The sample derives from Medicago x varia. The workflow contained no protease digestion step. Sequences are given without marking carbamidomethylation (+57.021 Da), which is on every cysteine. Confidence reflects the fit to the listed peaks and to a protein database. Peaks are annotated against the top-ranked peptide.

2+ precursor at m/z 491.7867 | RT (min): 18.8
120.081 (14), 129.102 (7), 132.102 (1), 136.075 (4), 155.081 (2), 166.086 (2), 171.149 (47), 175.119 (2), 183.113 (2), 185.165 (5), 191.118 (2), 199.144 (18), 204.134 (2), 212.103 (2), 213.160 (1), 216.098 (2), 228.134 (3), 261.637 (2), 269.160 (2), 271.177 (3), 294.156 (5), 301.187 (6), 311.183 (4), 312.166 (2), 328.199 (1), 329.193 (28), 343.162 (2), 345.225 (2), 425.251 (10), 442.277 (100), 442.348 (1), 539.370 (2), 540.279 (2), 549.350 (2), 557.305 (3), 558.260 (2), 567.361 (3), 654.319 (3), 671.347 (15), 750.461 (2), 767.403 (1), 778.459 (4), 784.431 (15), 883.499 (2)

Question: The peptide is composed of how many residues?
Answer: Number of residues: 9.

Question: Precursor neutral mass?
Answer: From (m/z − 1.00728) × 2 we get 981.559 Da.

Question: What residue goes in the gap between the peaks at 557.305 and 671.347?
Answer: Between the peaks lies a gap of 114.042, matching asparagine (N), for which the residue mass is 114.043.

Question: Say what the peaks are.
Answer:
y4 442.277
a2 171.149
b2 199.144
y7 784.431
y6 671.347
y4-NH3 425.251
int VL-CO 185.165
int PGR 311.183
int LN 228.134
y5 557.305
y6-NH3 654.319
y2-NH3 271.177
y8 883.499
int LND 343.162
y3 345.225
y5-NH3 540.279
int PG 155.081
int VL 213.160
y7-NH3 767.403
y1 132.102
y3-NH3 328.199

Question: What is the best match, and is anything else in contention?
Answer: VVLNDPGRL
Assignment confidence: almost certain, 99%

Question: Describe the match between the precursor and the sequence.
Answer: Expected m/z 491.7876; deviation -1.9 ppm.